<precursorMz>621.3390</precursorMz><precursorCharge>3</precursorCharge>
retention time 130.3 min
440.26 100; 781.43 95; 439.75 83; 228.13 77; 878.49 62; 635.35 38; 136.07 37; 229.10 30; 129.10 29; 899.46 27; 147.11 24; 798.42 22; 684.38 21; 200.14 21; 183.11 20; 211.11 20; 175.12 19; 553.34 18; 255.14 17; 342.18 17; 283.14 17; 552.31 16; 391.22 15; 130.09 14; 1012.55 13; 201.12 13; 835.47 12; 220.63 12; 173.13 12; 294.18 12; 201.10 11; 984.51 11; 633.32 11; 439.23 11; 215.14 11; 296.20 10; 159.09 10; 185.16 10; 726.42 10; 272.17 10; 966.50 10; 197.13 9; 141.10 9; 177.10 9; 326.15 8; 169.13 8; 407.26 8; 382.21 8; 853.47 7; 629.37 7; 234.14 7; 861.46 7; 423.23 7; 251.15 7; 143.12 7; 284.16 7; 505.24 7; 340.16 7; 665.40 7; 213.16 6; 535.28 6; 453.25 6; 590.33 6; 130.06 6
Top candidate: LGPGQVITSMPPMIPAPR
Probability correct: 99%
Modified residues: none
Error: -0.1 ppm
Precursor neutral mass: 1860.995 Da
Fragment annotation:
y1: 175.12
y2: 272.17
y4: 440.26
y4++: 220.63
y5: 553.34
y6: 684.38
y7: 781.43
y7++: 391.22
y8: 878.49
y8++: 439.75
b5: 453.25
b6: 552.31
b7: 665.40
b9: 853.47
b10: 984.51
y2-NH3: 255.14
y4-NH3: 423.23
y8-NH3: 861.46
b6-NH3: 535.28
b9-H2O: 835.47
b10-H2O: 966.50
a2: 143.12
int VI-CO: 185.16
int IT-H2O: 197.13
int QV-CO: 200.14
int MP-CO: 201.10
int VI: 213.16
int IT: 215.14
int QV: 228.13
int MP: 229.10
int PGQ: 283.14
int MPP: 326.15
int GPGQ: 340.16
int PMI: 342.18
int PGQV: 382.21
int PPMI: 439.23

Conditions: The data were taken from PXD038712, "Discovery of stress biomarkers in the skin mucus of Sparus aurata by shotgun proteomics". Sample source (organism): Sparus aurata. Sample details: material: skin mucus; treatment: hypoxia. Digestion enzyme: trypsin. Instrument | Q Exactive.